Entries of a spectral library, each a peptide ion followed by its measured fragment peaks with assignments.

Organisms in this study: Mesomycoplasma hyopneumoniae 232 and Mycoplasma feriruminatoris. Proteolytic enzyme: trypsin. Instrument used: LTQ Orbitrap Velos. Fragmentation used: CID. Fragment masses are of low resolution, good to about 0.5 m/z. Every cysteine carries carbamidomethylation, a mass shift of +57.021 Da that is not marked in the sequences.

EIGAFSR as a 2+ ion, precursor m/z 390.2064
<peaks>
m/z=129.02, ab=3
m/z=130.05, ab=2
m/z=147.13, ab=4
m/z=175.06, ab=4, annotation=y1
m/z=197.10, ab=6
m/z=202.16, ab=3
m/z=215.18, ab=6, annotation=a2
m/z=221.11, ab=3
m/z=225.10, ab=7, annotation=b2-H2O
m/z=240.25, ab=1
m/z=243.14, ab=6, annotation=b2
m/z=244.19, ab=1
m/z=249.19, ab=3
m/z=250.22, ab=2
m/z=254.20, ab=1
m/z=258.15, ab=2
m/z=260.12, ab=2
m/z=261.22, ab=1
m/z=262.14, ab=34, annotation=y2
m/z=263.10, ab=2
m/z=269.13, ab=8, annotation=y5^2
m/z=275.24, ab=2
m/z=276.24, ab=3
m/z=277.11, ab=2
m/z=282.14, ab=8, annotation=b3-H2O
m/z=297.85, ab=1
m/z=303.33, ab=1
m/z=304.78, ab=19
m/z=305.86, ab=1
m/z=308.27, ab=1
m/z=315.34, ab=1
m/z=322.84, ab=2
m/z=324.00, ab=1
m/z=325.16, ab=22
m/z=326.07, ab=2
m/z=330.97, ab=1
m/z=332.19, ab=1
m/z=337.34, ab=1
m/z=338.54, ab=1
m/z=339.82, ab=2
m/z=340.88, ab=3
m/z=343.37, ab=1
m/z=344.29, ab=2
m/z=345.23, ab=3
m/z=346.34, ab=2
m/z=348.67, ab=2
m/z=353.15, ab=67, annotation=b4-H2O
m/z=354.18, ab=3, annotation=b4-H2O isotope
m/z=356.07, ab=1
m/z=357.25, ab=2
m/z=358.51, ab=1
m/z=362.30, ab=3
m/z=363.23, ab=2
m/z=409.23, ab=100, annotation=y3
m/z=410.23, ab=3, annotation=y3 isotope
m/z=416.39, ab=1
m/z=440.50, ab=1
m/z=466.23, ab=4
m/z=472.25, ab=9
m/z=476.31, ab=3
m/z=480.28, ab=4, annotation=y4
m/z=500.18, ab=22, annotation=b5-H2O
m/z=504.25, ab=2
m/z=517.27, ab=6
m/z=518.27, ab=2
m/z=519.62, ab=2
m/z=528.70, ab=1
m/z=531.42, ab=6
m/z=532.41, ab=1
m/z=536.44, ab=1
m/z=537.30, ab=34, annotation=y5
m/z=538.42, ab=1, annotation=y5 isotope
m/z=569.32, ab=1
m/z=579.40, ab=3
m/z=587.26, ab=3, annotation=b6-H2O
m/z=613.35, ab=1
m/z=633.39, ab=1
m/z=650.35, ab=1
</peaks>
Match probability: 0.99

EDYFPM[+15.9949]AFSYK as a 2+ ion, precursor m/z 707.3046
<peaks>
m/z=227.06, ab=1
m/z=245.06, ab=2, annotation=b2
m/z=283.11, ab=2
m/z=362.08, ab=4
m/z=390.14, ab=7, annotation=b3-H2O
m/z=397.20, ab=3, annotation=y3
m/z=398.21, ab=1
m/z=408.17, ab=7, annotation=b3
m/z=409.19, ab=1, annotation=b3 isotope
m/z=430.34, ab=14, annotation=y7^2
m/z=491.20, ab=2
m/z=492.33, ab=1
m/z=503.85, ab=6, annotation=y8^2
m/z=509.25, ab=6
m/z=510.35, ab=2
m/z=527.25, ab=4
m/z=537.19, ab=6, annotation=b4-H2O
m/z=544.32, ab=4, annotation=y4
m/z=555.16, ab=3, annotation=b4
m/z=585.45, ab=3, annotation=y9^2
m/z=615.30, ab=5, annotation=y5
m/z=616.42, ab=1, annotation=y5 isotope
m/z=623.64, ab=1
m/z=659.30, ab=2
m/z=666.58, ab=2
m/z=675.54, ab=1
m/z=762.53, ab=3
m/z=772.42, ab=1
m/z=781.39, ab=1
m/z=788.49, ab=1
m/z=795.49, ab=3
m/z=796.41, ab=1
m/z=841.38, ab=2
m/z=844.60, ab=1
m/z=852.51, ab=1
m/z=859.47, ab=100, annotation=y7
m/z=860.44, ab=29, annotation=y7 isotope
m/z=885.66, ab=1
m/z=934.88, ab=1
m/z=999.46, ab=1, annotation=b8-H2O
m/z=1006.53, ab=9, annotation=y8
m/z=1007.58, ab=4, annotation=y8 isotope
m/z=1017.47, ab=2, annotation=b8
m/z=1169.68, ab=3, annotation=y9
m/z=1170.60, ab=1, annotation=y9 isotope
</peaks>
Match probability: 0.99

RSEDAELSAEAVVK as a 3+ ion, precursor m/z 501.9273
<peaks>
m/z=147.06, ab=4, annotation=y1
m/z=185.08, ab=6
m/z=201.07, ab=3
m/z=212.01, ab=3
m/z=213.08, ab=9
m/z=218.09, ab=6
m/z=229.97, ab=26
m/z=242.14, ab=4
m/z=246.11, ab=5, annotation=y2
m/z=258.03, ab=4
m/z=280.06, ab=3
m/z=284.13, ab=16
m/z=289.14, ab=23
m/z=290.16, ab=3
m/z=297.02, ab=4
m/z=298.13, ab=6
m/z=308.31, ab=5
m/z=315.05, ab=11
m/z=325.19, ab=4
m/z=327.23, ab=5
m/z=338.13, ab=10
m/z=343.07, ab=11
m/z=344.63, ab=7
m/z=345.29, ab=3
m/z=352.26, ab=14, annotation=y7^2
m/z=355.16, ab=5, annotation=b3-H2O
m/z=373.20, ab=6, annotation=b3
m/z=378.23, ab=3
m/z=387.28, ab=3
m/z=388.21, ab=8
m/z=392.16, ab=4
m/z=399.52, ab=12
m/z=400.26, ab=5
m/z=401.27, ab=33, annotation=b7^2
m/z=408.79, ab=45, annotation=y8^2
m/z=415.60, ab=3
m/z=416.38, ab=15, annotation=y4
m/z=417.25, ab=6
m/z=422.12, ab=7
m/z=426.07, ab=8
m/z=427.07, ab=11
m/z=430.57, ab=4
m/z=435.69, ab=25, annotation=b8-H2O^2
m/z=441.45, ab=3
m/z=444.59, ab=54, annotation=b8^2
m/z=445.31, ab=17
m/z=448.36, ab=4
m/z=452.03, ab=3
m/z=452.85, ab=3
m/z=455.42, ab=4
m/z=456.47, ab=5
m/z=457.32, ab=10
m/z=461.27, ab=5
m/z=462.38, ab=6
m/z=465.29, ab=4
m/z=466.37, ab=25
m/z=470.02, ab=6
m/z=471.19, ab=38, annotation=b4-NH3 or b9-H2O^2
m/z=472.24, ab=5
m/z=473.29, ab=4
m/z=474.19, ab=6
m/z=475.45, ab=8
m/z=515.28, ab=3
m/z=542.19, ab=3
m/z=545.17, ab=42, annotation=y5 or b10^2
m/z=546.25, ab=8
m/z=559.25, ab=24, annotation=b5
m/z=560.32, ab=39
m/z=571.42, ab=5
m/z=580.10, ab=13, annotation=b11^2
m/z=580.90, ab=7
m/z=592.33, ab=6
m/z=598.21, ab=5
m/z=616.30, ab=50, annotation=y6
m/z=617.35, ab=9, annotation=y6 isotope
m/z=621.04, ab=5
m/z=629.92, ab=23, annotation=b12^2
m/z=643.45, ab=5
m/z=644.52, ab=3
m/z=652.50, ab=7
m/z=661.37, ab=93
m/z=666.96, ab=6
m/z=670.21, ab=4
m/z=670.95, ab=3
m/z=679.45, ab=24, annotation=b13^2
m/z=685.35, ab=5
m/z=688.26, ab=100, annotation=b6
m/z=689.20, ab=19, annotation=b6 isotope
m/z=694.47, ab=3
m/z=703.38, ab=75, annotation=y7
m/z=704.35, ab=19, annotation=y7 isotope
m/z=705.38, ab=5
m/z=713.36, ab=4
m/z=774.45, ab=17
m/z=798.47, ab=7
m/z=801.39, ab=20, annotation=b7
m/z=802.33, ab=5, annotation=b7 isotope
m/z=816.47, ab=12, annotation=y8
m/z=828.39, ab=5
m/z=834.55, ab=3
</peaks>
Match probability: 0.99